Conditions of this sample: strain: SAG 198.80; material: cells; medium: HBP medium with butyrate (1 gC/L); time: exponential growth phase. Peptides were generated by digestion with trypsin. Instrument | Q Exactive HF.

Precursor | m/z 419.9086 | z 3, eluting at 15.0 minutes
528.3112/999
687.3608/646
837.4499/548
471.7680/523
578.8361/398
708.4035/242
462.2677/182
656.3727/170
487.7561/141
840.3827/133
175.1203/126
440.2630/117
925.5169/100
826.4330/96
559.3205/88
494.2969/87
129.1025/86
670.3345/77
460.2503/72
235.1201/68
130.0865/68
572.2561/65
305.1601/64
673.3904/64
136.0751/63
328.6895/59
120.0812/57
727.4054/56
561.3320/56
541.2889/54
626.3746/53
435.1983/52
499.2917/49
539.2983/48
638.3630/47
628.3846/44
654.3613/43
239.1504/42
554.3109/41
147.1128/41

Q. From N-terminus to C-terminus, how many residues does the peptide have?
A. Residue count: 11.

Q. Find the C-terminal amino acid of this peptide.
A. R (arginine).

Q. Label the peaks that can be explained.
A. 175.1203 is y1 +R | 687.3608 is y6 | 471.7680 is y8++ +VR | 528.3112 is y9++ +I | 578.8361 is y10++ +T | 670.3345 is y6-NH3 | 826.4330 is y7-NH3 | 708.4035 is b7-NH3

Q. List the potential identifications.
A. TTIVRPGMLNR
P(correct): 99%
Also possible: none found

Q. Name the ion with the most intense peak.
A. Assignment for m/z 528.3112: y9++, i.e. the last 9 residues (IVRPGMLNR), charge 2+.